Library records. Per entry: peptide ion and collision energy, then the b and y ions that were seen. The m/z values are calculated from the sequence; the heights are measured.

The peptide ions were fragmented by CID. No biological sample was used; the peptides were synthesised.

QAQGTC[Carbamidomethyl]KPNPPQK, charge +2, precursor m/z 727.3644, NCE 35
328.1616/0.104 b3
340.6899/0.022 y6++
372.2242/0.081 y3
385.1830/0.027 b4
436.2082/0.018 b8++
469.2769/1.000 y4
484.7527/0.013 y8++
486.2307/0.015 b5
535.2766/0.077 y9++
563.7873/0.222 y10++
583.3198/0.036 y5
627.8166/0.313 y11++
646.2614/0.171 b6
654.3117/0.147 b12++
663.3351/0.375 y12++
680.3726/0.697 y6
774.3563/0.020 b7
808.4676/0.195 y7
968.4982/0.604 y8
985.4520/0.478 b9
1069.5459/0.108 y9
1082.5048/0.025 b10
1126.5674/0.256 y10
1254.6260/0.049 y11
1307.6161/0.018 b12

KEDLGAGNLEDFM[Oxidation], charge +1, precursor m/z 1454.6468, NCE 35
428.1486/0.002 y3
486.2558/0.009 b4
543.2773/0.010 b5
557.1912/0.008 y4
614.3144/0.059 b6
670.2753/0.018 y5
671.3359/0.031 b7
784.3182/0.008 y6
785.3788/0.060 b8
841.3397/0.031 y7
898.4629/0.144 b9
912.3768/0.026 y8
969.3982/0.112 y9
1027.5055/0.284 b10
1082.4823/0.177 y10
1142.5323/1.000 b11
1197.5093/0.034 y11
1289.6008/0.556 b12
1326.5519/0.035 y12

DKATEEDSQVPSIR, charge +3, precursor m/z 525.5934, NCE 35
158.0868/0.009 b3++
175.1190/0.056 y1
188.1212/0.003 y3++
236.6475/0.200 y4++
244.1292/0.037 b2
273.1319/0.009 b5++
286.1818/0.056 y5++
288.2030/0.034 y2
315.1663/0.012 b3
337.6532/0.012 b6++
350.2110/0.026 y6++
375.2350/0.062 y3
393.7271/0.032 y7++
395.1667/0.038 b7++
416.2140/0.038 b4
438.6827/0.119 b8++
451.2405/0.076 y8++
472.2878/1.000 y4
502.7120/0.276 b9++
545.2566/0.061 b5
571.3562/0.152 y5
580.2831/0.043 y10++
600.7726/0.066 b11++
630.8069/0.086 y11++
644.2886/0.037 b12++
666.3255/0.110 y12++
674.2991/0.120 b6
699.4148/0.035 y6
700.8306/0.052 b13++
730.3730/0.024 y13++
786.4468/0.009 y7
789.3261/0.038 b7
876.3582/0.028 b8
901.4738/0.003 y8
1004.4167/0.078 b9
1103.4851/0.067 b10
1159.5590/0.001 y10
1200.5378/0.001 b11

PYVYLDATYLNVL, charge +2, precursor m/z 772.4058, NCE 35
231.1703/0.021 y2
261.1234/0.024 b2
345.2133/0.077 y3
360.1918/0.072 b3
458.2973/0.093 y4
523.2551/0.098 b4
621.3607/0.883 y5
636.3392/0.337 b5
722.4083/0.505 y6
751.3661/0.321 b6
793.4454/0.068 y7
822.4033/0.411 b7
908.4724/0.248 y8
923.4509/1.000 b8
1021.5565/0.093 y9
1086.5143/0.279 b9
1184.6198/0.148 y10
1199.5983/0.241 b10
1283.6882/0.041 y11
1313.6412/0.361 b11
1412.7096/0.048 b12